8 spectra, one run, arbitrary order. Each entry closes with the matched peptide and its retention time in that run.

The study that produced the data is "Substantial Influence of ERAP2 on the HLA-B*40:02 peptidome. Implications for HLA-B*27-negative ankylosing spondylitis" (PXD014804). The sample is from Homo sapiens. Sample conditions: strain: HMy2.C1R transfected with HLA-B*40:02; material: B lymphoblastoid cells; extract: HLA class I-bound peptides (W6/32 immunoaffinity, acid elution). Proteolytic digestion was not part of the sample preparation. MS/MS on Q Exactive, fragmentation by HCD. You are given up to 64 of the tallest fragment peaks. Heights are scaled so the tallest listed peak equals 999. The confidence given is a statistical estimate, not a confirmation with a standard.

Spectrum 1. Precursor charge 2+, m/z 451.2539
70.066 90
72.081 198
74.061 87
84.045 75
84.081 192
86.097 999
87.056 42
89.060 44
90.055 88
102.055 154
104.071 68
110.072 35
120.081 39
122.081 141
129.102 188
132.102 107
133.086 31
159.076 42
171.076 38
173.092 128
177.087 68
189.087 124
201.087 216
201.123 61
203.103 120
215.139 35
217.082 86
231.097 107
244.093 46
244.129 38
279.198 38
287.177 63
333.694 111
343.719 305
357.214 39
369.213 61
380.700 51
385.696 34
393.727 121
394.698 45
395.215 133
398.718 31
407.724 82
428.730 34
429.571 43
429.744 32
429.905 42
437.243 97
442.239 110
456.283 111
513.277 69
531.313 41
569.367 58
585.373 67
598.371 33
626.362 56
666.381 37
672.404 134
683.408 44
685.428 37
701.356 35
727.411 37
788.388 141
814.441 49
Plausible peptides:
- KDIVINEA (high)
What each peak is: 90.06 y1 | 244.13 b2 | 357.21 b3 | 456.28 b4 | 569.37 b5 | 683.41 b6 | 201.09 y2-H2O | 666.38 b6-NH3 | 333.69 b6-NH3++ | 72.08 immonium V | 84.05 immonium E-H2O | 84.08 immonium K-NH3 | 86.10 immonium L/I | 87.06 immonium N | 102.06 immonium E
RT (min): 40.8

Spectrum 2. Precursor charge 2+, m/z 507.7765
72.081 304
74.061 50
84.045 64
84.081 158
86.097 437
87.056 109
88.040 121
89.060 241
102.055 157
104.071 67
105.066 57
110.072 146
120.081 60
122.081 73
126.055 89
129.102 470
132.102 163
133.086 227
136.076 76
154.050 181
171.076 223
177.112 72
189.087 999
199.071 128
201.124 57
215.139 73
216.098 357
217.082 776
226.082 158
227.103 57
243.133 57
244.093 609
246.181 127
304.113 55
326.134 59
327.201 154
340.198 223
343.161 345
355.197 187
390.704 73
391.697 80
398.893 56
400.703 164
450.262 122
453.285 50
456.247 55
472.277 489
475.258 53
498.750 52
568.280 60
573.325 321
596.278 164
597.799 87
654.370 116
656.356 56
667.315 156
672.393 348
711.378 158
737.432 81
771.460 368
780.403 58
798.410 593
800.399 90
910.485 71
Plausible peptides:
- NEVVTPEKV (high)
What each peak is: 246.18 y2 | 472.28 y4 | 573.33 y5 | 672.39 y6 | 771.46 y7 | 244.09 b2 | 343.16 b3 | 226.08 b2-H2O | 326.13 b3-NH3 | 87.06 a1 | 216.10 a2 | 355.20 internal PEK | 456.25 internal TPEK | 72.08 immonium V | 74.06 immonium T | 84.05 immonium E-H2O | 84.08 immonium K-NH3 | 102.06 immonium E
Further peaks fit a co-eluting peptide: SESGSNLHAL (2+, m/z 507.75): 132.10 y1 | 217.08 b2 | 304.11 b3 | 340.20 y3 | 453.29 y4 | 711.38 y7 | 798.41 y8
RT (min): 40.3

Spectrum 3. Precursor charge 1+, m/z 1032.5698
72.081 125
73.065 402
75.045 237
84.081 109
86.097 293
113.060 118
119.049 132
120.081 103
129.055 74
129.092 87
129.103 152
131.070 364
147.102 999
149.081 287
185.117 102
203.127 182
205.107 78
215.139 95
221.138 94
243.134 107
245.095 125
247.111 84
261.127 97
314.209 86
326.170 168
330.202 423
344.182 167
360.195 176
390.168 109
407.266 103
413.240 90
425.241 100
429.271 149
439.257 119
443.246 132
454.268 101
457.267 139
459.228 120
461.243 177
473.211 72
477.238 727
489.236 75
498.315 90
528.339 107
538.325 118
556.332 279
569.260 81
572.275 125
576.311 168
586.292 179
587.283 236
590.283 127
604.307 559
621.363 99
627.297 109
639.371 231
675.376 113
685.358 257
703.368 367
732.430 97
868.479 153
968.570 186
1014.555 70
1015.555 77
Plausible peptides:
- LETLVM[+15.9949]PTL (high)
What each peak is: 330.20 y3 | 477.24 y4 | 576.31 y5 | 243.13 b2 | 344.18 b3 | 457.27 b4 | 556.33 b5 | 703.37 b6 | 413.24 y4-CH4SO | 459.23 y4-H2O | 439.26 b4-H2O | 538.33 b5-H2O | 639.37 b6-CH4SO | 685.36 b6-H2O | 215.14 a2 | 429.27 a4 | 528.34 a5 | 675.38 a6 | 968.57 parent-CH4SO | 1014.56 parent-H2O | 314.21 internal TLV | 360.20 internal LVM[+15.9949] | 461.24 internal TLVM[+15.9949] | 72.08 immonium V | 86.10 immonium L/I | 1015.56 parent-H2O isotope
RT (min): 81.0

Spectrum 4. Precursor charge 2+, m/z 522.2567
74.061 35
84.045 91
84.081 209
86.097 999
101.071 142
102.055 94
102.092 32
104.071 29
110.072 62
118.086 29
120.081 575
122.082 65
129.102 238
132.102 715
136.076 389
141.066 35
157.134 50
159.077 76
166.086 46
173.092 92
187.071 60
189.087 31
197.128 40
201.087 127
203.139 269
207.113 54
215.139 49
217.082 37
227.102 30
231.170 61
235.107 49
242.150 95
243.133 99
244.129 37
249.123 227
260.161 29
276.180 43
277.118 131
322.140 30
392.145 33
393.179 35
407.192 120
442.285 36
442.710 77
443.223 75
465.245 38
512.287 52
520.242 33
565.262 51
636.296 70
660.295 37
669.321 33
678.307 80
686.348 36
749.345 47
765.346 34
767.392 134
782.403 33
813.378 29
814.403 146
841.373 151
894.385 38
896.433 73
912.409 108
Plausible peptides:
- FEDKSAYAL (high)
What each peak is: 132.10 y1 | 203.14 y2 | 767.39 y7 | 896.43 y8 | 277.12 b2 | 392.15 b3 | 520.24 b4 | 678.31 b6 | 841.37 b7 | 912.41 b8 | 660.30 b6-H2O | 249.12 a2 | 813.38 a7 | 141.07 internal SA-H2O | 159.08 internal SA | 207.11 internal AY-CO | 235.11 internal AY | 244.13 internal DK | 322.14 internal SAY | 393.18 internal SAYA | 84.05 immonium E-H2O | 84.08 immonium K-NH3 | 86.10 immonium L/I | 102.06 immonium E | 120.08 immonium F | 136.08 immonium Y
RT (min): 55.0

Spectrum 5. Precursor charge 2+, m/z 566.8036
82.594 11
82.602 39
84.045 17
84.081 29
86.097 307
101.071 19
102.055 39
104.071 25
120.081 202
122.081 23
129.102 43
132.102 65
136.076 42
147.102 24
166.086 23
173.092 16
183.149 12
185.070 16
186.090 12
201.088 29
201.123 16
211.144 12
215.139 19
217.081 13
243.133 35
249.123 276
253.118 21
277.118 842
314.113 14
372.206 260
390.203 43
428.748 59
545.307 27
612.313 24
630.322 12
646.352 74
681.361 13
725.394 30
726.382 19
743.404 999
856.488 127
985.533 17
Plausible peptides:
- FEIPTGREAL (high)
What each peak is: 132.10 y1 | 545.31 y5 | 646.35 y6 | 743.40 y7 | 372.21 y7++ | 856.49 y8 | 428.75 y8++ | 985.53 y9 | 277.12 b2 | 390.20 b3 | 725.39 y7-H2O | 726.38 y7-NH3 | 249.12 a2 | 173.09 internal EA-CO | 183.15 internal IP-CO | 201.09 internal EA | 211.14 internal IP | 215.14 internal EI-CO | 243.13 internal EI | 612.31 internal PTGREA | 84.05 immonium E-H2O | 86.10 immonium L/I | 102.06 immonium E | 120.08 immonium F
RT (min): 74.0

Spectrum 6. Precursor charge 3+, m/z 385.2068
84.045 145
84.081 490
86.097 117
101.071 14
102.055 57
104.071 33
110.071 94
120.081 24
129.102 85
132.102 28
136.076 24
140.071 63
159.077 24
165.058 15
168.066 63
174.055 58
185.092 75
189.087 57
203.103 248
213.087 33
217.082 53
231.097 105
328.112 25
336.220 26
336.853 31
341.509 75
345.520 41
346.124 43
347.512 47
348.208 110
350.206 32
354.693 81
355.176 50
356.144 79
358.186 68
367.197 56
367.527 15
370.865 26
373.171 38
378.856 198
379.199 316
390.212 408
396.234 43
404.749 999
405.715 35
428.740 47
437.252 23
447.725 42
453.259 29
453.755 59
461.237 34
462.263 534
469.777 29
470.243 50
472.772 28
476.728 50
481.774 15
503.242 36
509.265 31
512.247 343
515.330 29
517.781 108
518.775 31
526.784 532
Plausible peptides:
- TEDHRQRVL (high)
What each peak is: 132.10 y1 | 515.33 y4 | 336.22 y5++ | 404.75 y6++ | 462.26 y7++ | 526.78 y8++ | 231.10 b2 | 346.12 b3 | 396.23 y6-NH3++ | 453.26 y7-H2O++ | 517.78 y8-H2O++ | 213.09 b2-H2O | 328.11 b3-H2O | 503.24 b8-NH3++ | 203.10 a2 | 84.05 immonium E-H2O | 86.10 immonium L/I | 101.07 immonium Q | 102.06 immonium E | 110.07 immonium H
RT (min): 20.5

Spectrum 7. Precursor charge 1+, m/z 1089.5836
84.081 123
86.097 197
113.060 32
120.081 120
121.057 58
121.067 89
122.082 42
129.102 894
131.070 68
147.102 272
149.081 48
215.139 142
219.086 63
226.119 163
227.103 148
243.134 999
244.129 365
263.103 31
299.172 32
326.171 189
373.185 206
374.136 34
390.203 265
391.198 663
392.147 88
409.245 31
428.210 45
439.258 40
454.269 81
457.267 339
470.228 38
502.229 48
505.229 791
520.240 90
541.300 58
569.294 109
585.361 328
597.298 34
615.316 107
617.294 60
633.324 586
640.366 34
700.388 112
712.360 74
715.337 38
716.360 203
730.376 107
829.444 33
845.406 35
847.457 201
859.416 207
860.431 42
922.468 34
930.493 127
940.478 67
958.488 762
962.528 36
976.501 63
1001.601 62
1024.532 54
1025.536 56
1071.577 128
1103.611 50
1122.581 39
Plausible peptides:
- IEFDKPEVL (high)
What each peak is: 457.27 y4 | 585.36 y5 | 700.39 y6 | 847.46 y7 | 976.50 y8 | 243.13 b2 | 390.20 b3 | 505.23 b4 | 633.32 b5 | 730.38 b6 | 859.42 b7 | 958.49 b8 | 439.26 y4-H2O | 829.44 y7-H2O | 615.32 b5-H2O | 712.36 b6-H2O | 940.48 b8-H2O | 215.14 a2 | 930.49 a8 | 1071.58 parent-H2O | 227.10 internal PE | 244.13 internal DK | 263.10 internal FD | 326.17 internal PEV | 374.14 internal EFD-H2O | 391.20 internal FDK | 392.15 internal EFD | 454.27 internal KPEV | 470.23 internal DKPE | 520.24 internal EFDK | 84.08 immonium K-NH3 | 86.10 immonium L/I | 120.08 immonium F
RT (min): 73.1

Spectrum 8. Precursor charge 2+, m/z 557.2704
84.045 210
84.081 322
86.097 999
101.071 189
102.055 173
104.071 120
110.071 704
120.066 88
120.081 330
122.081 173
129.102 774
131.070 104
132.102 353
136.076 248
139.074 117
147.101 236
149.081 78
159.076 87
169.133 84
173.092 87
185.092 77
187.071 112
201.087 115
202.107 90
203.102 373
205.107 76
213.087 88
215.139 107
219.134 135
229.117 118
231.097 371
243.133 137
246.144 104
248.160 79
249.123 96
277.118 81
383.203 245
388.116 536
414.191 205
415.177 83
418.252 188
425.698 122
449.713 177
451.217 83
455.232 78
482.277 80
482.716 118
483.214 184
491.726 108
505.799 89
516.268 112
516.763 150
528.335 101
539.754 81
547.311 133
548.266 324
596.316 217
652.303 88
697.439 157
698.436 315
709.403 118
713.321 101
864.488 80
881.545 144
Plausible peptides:
- QEM[+15.9949]LNVHNL (high)
What each peak is: 132.10 y1 | 246.14 y2 | 383.20 y3 | 482.28 y4 | 596.32 y5 | 709.40 y6 | 491.73 b8++ | 229.12 y2-NH3 | 388.12 b3-NH3 | 713.32 b6-H2O | 425.70 b7-H2O++ | 482.72 b8-H2O++ | 483.21 b8-NH3++ | 101.07 a1 | 548.27 parent-H2O++ | 84.05 immonium E-H2O | 86.10 immonium L/I | 102.06 immonium E | 110.07 immonium H
RT (min): 56.1